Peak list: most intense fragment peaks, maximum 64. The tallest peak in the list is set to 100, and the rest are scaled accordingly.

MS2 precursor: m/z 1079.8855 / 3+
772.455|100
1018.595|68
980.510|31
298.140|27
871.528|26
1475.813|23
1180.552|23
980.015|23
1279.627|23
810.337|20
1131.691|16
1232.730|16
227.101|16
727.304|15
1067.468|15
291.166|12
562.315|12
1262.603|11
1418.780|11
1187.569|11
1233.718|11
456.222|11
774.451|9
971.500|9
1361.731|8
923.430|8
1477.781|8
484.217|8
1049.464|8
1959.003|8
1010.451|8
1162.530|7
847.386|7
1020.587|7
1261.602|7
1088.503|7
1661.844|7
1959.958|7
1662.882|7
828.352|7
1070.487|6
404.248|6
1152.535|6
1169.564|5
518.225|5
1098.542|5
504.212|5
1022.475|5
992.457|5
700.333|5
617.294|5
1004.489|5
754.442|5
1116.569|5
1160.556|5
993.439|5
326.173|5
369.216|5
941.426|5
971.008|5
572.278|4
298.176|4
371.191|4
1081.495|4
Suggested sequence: VM[+15.9949]QELTEYGLVPEAWGGETIFVPLSALSGK
Chance of being right: 0.99
Precursor error: +1.0 ppm
Matched intensity: 74%
Backbone bonds with an ion: 17 of 29
Taxon: Bacillus atrophaeus
Neutral mass: 3236.635 Da
Annotated peaks: 227.101 int. PE | 291.166 y3 | 298.140 int. PEA | 298.176 int. PLS | 326.173 int. VPE | 369.216 int. PLSA | 371.191 int. QEL | 404.248 y4 | 484.217 int. PEAW | 504.212 b4 | 518.225 int. M[+15.9949]QEL | 562.315 y6 | 617.294 b5 | 700.333 b6-H2O | 754.442 y8-H2O | 772.455 y8 | 847.386 b7 | 871.528 y9 | 971.008 y19-H2O++ | 971.500 y19-NH3++ | 980.015 y19++ | 980.510 y19++ iso1 | 993.439 b8-NH3 | 1010.451 b8 | 1018.595 y10 | 1049.464 b9-H2O | 1067.468 b9 | 1131.691 y11 | 1162.530 b10-H2O | 1180.552 b10 | 1232.730 y12 | 1261.602 b11-H2O | 1262.603 b11-NH3 | 1279.627 b11 | 1418.780 y14 | 1475.813 y15 | 1959.003 y19

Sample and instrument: The sample was obtained from Bacillus atrophaeus ATCC 9372. Sample conditions: strain: ATCC 9372; material: spores; extract: SDS-PAGE single band, trypsin digest. Digestion protease: trypsin. Spectra from Q Exactive HF.